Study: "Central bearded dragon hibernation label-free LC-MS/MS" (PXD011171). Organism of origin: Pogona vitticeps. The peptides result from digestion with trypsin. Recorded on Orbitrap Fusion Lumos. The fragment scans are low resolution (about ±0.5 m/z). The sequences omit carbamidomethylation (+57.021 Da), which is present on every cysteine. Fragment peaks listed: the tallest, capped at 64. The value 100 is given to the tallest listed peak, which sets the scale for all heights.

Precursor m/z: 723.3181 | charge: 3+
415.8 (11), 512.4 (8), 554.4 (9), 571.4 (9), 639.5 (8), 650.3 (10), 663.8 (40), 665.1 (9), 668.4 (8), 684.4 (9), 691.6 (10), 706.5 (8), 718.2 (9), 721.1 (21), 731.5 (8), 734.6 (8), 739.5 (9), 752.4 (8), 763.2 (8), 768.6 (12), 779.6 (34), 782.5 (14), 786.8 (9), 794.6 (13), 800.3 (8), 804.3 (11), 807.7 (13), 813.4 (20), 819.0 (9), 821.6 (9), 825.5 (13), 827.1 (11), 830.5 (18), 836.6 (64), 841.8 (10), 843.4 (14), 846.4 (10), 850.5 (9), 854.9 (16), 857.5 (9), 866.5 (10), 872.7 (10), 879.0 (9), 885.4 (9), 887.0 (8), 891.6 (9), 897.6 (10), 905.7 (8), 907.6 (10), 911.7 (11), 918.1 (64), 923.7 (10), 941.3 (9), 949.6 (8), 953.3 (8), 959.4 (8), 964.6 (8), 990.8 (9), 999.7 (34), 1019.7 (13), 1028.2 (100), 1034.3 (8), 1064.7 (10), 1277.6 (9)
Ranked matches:
- IGYYDDDGYFEPSPSMRR (fairly high)
Mods: none
Elemental formula: C96H134N24O32S
Backbone bonds with an ion: 7 of 17
Order not fixed by the main ion series: G8-F10, P12-R18
Ion assignments:
415.8 → y7++
663.8 → y11++
813.4 → y7-NH3
830.5 → y7
836.6 → y14++
918.1 → y15++
959.4 → y8
999.7 → y16++
1028.2 → y17++